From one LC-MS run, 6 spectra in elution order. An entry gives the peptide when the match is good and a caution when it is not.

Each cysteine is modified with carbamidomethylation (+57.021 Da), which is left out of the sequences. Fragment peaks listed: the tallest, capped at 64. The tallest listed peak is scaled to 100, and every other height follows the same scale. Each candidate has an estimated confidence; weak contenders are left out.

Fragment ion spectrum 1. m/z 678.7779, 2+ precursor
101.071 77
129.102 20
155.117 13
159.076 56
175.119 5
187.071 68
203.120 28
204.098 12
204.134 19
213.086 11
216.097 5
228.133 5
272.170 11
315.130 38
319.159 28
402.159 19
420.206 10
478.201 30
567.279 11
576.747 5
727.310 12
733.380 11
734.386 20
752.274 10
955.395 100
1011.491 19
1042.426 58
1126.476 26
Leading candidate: DAQSPMCFTN[Deamidated]GK
Reliability: 99%
Modified residues: deamidation on N10
Chemical formula: C55H85N15O21S2
Calculated monoisotopic mass: 1355.5486 Da
Observed mass: 1355.541 Da
Fragment assignments: Q immonium = 101.071 | y1-H2O = 129.102 | a2 = 159.076 | b2 = 187.071 | y2 = 204.134 | int QS = 216.097 | b3 = 315.130 | y3 = 319.159 | b4 = 402.159 | y4 = 420.206 | y8 2+ = 478.201 | y5 = 567.279 | y10-H2O 2+ = 576.747 | y6 = 727.310 | int PMCFTN[Deamidated] = 752.274 | y8 = 955.395 | y9 = 1042.426

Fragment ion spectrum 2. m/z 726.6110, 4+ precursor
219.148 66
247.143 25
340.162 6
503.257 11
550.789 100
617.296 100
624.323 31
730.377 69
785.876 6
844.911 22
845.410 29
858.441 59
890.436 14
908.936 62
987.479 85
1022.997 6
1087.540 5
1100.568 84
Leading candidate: VFASEIMHGAPHLSPNQVEQLNEQAR as its M+1 isotope
Reliability: 90%
Modified residues: none
Chemical formula: C125H196N38O40S
Calculated monoisotopic mass: 2901.4192 Da
Observed mass: 2902.415 Da (M+1 peak)
Fragment assignments: a2 = 219.148 | b2 = 247.143 | int PNQ = 340.162 | y4 = 503.257 | y5 = 617.296 | y6 = 730.377 | b16 2+ = 844.911 | b16 2+ 13C = 845.410 | y7 = 858.441 | b17 2+ = 908.936 | y8 = 987.479 | b19 2+ = 1022.997

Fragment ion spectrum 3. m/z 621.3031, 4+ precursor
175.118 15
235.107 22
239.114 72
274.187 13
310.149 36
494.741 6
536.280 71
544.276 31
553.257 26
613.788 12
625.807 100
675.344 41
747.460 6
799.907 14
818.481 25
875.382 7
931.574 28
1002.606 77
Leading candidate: IPAWYDEAGQVYVGRNEEEVR as its M+2 isotope
Reliability: 90%
Modified residues: none
Chemical formula: C110H162N30O36
Calculated monoisotopic mass: 2479.1768 Da
Observed mass: 2481.183 Da (M+2 peak)
Fragment assignments: y1 = 175.118 | y2 = 274.187 | y8 2+ = 494.741 | y9 2+ = 544.276 | y10 2+ = 625.807 | y11 2+ = 675.344 | b7 = 875.382

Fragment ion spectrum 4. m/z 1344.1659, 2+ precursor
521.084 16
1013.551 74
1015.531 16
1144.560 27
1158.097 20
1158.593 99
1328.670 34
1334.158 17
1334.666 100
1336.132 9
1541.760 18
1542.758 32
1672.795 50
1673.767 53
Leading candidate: SPADRFIVEEPSTQDAISWGPINR as its M+2 isotope
Reliability: 60%
Observed mass: 2686.317 Da (M+2 peak)
Fragment assignments: y9 = 1013.551 | b9 = 1015.531 | b10 = 1144.560 | y20 2+ = 1158.097 | y20 2+ 13C = 1158.593 | b12 = 1328.670 | parent-H2O 2+ = 1334.158 | parent-NH3 2+ = 1334.666 | y14 = 1541.760 | y14 13C = 1542.758 | b15 = 1672.795

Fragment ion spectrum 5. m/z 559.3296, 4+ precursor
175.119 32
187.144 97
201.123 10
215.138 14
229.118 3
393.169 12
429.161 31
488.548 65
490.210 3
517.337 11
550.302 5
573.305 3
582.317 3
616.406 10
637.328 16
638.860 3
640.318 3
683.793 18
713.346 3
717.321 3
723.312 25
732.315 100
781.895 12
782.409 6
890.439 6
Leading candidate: IDFKHPIPAGSIVELVGTVIK as its M+1 isotope
Reliability: 90%
Modified residues: none
Chemical formula: C105H173N25O28
Calculated monoisotopic mass: 2232.2882 Da
Observed mass: 2233.289 Da (M+1 peak)
Fragment assignments: a2 = 201.123 | b2 = 229.118 | y5 = 517.337 | b11 2+ = 582.317 | y6 = 616.406 | b12 2+ = 638.860

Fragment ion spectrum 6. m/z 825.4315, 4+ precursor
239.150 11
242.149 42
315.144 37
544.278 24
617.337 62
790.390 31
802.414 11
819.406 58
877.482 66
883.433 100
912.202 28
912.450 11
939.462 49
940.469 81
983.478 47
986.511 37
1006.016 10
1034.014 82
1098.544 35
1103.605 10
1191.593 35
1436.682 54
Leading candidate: WQLLTALYLQTSLEDVQQQVHQQAAASAR as its M+2 isotope
Reliability: 55%
Observed mass: 3297.697 Da (M+2 peak)
Fragment assignments: b2 = 315.144 | y8 = 802.414 | y16 2+ = 883.433 | y9 = 939.462 | y9 13C = 940.469 | y18 2+ = 983.478 | y19 2+ = 1034.014

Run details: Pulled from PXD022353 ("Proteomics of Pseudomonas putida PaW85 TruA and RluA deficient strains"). Sample: Pseudomonas putida KT2440. Sample details: strain: PaW85 (KT2440 isogenic); material: whole cells; genotype: rluA deletion; medium: M9 glucose + casamino acids; time: mid-log phase. Digestion: trypsin. The data come from LTQ Orbitrap XL.